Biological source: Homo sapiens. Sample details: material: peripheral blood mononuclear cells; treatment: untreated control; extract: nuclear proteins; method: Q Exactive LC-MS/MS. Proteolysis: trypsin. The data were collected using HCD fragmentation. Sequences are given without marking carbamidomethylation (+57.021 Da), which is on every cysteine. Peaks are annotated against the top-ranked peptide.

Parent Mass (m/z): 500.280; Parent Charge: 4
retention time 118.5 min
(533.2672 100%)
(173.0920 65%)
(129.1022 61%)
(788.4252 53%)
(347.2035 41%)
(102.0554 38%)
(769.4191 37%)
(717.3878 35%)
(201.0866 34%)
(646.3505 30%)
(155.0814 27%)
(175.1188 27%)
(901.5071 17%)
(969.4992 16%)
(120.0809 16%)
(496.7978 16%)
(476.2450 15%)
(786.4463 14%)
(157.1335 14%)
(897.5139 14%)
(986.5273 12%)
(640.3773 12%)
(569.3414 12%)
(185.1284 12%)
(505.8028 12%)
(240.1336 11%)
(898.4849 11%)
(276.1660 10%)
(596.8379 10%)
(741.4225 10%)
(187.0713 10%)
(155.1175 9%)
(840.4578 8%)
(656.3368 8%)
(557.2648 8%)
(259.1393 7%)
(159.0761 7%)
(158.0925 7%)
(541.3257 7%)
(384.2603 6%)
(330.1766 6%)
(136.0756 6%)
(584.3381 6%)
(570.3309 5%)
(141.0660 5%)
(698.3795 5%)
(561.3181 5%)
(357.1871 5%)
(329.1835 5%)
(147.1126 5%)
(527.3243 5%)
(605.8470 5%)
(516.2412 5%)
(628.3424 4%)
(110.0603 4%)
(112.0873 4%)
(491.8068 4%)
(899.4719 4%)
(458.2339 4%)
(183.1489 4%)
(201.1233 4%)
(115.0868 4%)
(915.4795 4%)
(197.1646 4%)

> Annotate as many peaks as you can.
102.0554 imm E; 112.0873 imm R-17; 157.1335 internal LA-28; 158.0925 y1-17; 159.0761 internal GE-28; 173.0920 a2; 175.1188 y1; 185.1284 internal LA; 187.0713 internal GE; 201.0866 b2; 259.1393 y2-17; 276.1660 y2; 329.1835 internal AEK; 330.1766 y3-17; 347.2035 y3; 357.1871 internal AER; 384.2603 internal KLAA; 458.2339 y4-18; 476.2450 y4; 516.2412 y5-17; 533.2672 y5; 557.2648 b5; 596.8379 b11-18^2+; 605.8470 b11^2+; 628.3424 y6-18; 646.3505 y6; 656.3368 b6; 717.3878 y7; 741.4225 a7; 769.4191 b7; 788.4252 y8; 840.4578 b8; 901.5071 y9; 969.4992 b9

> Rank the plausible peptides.
AEAERVLAEKLAAIGEATR - 99%

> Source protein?
Plectin (PLEC, Q15149), residues 1966 to 1984.

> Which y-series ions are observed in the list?
y1, y2, y3, y4, y5, y6, y7, y8 and y9.

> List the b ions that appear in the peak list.
b2, b5, b6, b7, b8, b9 and b11.

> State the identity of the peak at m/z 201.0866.
The peak at m/z 201.0866 comes from b2, that is, the first 2 residues (AE), charge 1+.